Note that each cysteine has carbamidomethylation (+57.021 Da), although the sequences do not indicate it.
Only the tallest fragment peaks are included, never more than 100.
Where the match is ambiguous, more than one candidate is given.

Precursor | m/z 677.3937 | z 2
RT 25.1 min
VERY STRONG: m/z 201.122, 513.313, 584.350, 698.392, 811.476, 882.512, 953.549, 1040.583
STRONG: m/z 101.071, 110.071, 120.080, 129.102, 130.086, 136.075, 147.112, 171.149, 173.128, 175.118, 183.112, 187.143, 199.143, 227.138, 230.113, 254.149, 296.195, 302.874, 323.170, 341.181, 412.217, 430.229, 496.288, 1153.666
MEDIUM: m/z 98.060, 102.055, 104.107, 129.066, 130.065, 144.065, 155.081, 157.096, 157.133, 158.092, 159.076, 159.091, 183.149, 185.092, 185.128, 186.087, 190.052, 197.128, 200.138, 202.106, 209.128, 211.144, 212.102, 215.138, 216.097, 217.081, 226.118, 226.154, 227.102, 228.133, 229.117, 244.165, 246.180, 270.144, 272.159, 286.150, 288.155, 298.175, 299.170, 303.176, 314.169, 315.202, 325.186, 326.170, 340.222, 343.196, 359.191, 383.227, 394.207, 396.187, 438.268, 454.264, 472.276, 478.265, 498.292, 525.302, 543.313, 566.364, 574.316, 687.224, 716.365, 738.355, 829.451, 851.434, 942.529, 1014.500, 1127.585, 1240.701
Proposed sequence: LSLSAALNAPIQR [confident, 99%]
Modified residues: none
Formula: C59H104N18O18
Share of listed intensity explained: 56%
Bonds covered: 11 of 12
From protein: Methylcrotonoyl-CoA carboxylase beta chain, mitochondrial (Mccc2, Q3ULD5)
Specificity: one end was not made by the enzyme
Order not shown by the fragments: P10-I11
Assignments: 101.071 -> immonium Q | 157.133 -> int. AL-CO | 158.092 -> y1-NH3 | 159.076 -> int. SA | 173.128 -> a2 | 175.118 -> y1 | 183.112 -> b2-H2O | 183.149 -> int. PI-CO | 185.128 -> int. AL | 186.087 -> int. NA | 200.138 -> int. LN-CO | 201.122 -> b2 | 211.144 -> int. PI | 212.102 -> int. SAA-H2O | 228.133 -> int. LN | 230.113 -> int. SAA | 254.149 -> int. LSA-H2O | 270.144 -> int. SLS-H2O | 272.159 -> int. LSA | 286.150 -> y2-NH3 | 288.155 -> int. SLS | 296.195 -> b3-H2O | 299.170 -> int. ALN | 303.176 -> y2 | 343.196 -> int. LSAA | 359.191 -> int. SLSA | 383.227 -> b4-H2O | 454.264 -> b5-H2O | 472.276 -> b5 | 496.288 -> y4-NH3 | 513.313 -> y4 | 525.302 -> b6-H2O | 543.313 -> b6 | 584.350 -> y5 | 698.392 -> y6 | 811.476 -> y7 | 882.512 -> y8 | 953.549 -> y9 | 1040.583 -> y10 | 1153.666 -> y11 | 1240.701 -> y12

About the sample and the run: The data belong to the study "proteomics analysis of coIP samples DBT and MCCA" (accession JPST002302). The sample derives from Mus musculus. Recorded for this sample: genotype: wild type; treatment: anti-MCCA antibody pull-down. Digested with trypsin. The mass spectrometer used was Q Exactive, with HCD as the fragmentation method.